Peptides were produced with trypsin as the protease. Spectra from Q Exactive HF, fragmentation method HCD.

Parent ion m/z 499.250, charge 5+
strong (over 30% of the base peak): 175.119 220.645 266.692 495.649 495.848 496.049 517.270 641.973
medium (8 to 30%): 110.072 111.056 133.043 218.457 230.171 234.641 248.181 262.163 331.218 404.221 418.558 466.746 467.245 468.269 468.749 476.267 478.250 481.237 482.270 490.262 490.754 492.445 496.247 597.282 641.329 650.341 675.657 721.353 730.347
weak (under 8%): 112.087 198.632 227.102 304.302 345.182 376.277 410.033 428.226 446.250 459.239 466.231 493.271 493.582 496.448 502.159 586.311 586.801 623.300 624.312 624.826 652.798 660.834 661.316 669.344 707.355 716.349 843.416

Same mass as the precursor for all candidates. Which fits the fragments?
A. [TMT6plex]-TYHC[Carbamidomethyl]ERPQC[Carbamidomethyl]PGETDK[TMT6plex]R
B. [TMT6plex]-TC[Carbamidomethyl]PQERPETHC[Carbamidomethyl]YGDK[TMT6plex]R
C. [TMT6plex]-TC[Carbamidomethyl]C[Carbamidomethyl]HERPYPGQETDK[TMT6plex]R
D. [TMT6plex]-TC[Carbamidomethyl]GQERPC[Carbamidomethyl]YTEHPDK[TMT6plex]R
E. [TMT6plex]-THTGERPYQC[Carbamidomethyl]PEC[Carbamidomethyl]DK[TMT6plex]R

E ([TMT6plex]-THTGERPYQC[Carbamidomethyl]PEC[Carbamidomethyl]DK[TMT6plex]R).

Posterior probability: 0.99
Assigned peaks: 110.072 Imm-H, 112.087 Imm-R-NH3, 133.043 Imm-C(cam), 175.119 y_1, 227.102 internal-PE, 230.171 intact tag, 234.641 b_2 2+, 266.692 y_2 2+, 331.218 b_1, 345.182 y_6 3+, 404.221 y_4 2+, 468.269 b_2, 468.749 y_5 2+, 495.649 parent-H2O 5+, 495.848 parent-NH3 5+, 496.049 parent-NH3 5+ M+1, 496.247 parent-NH3 5+ M+2, 496.448 parent-NH3 5+ M+3, 502.159 internal-PEC[Carbamidomethyl]D, 517.270 y_6 2+, 586.311 b_8 2+, 597.282 y_7 2+, 641.329 b_9-H2O 2+, 641.973 y_13 3+, 650.341 b_9 2+, 652.798 y_8-NH3 2+, 661.316 y_8 2+, 675.657 y_14 3+, 721.353 y_15 3+, 730.347 b_10 2+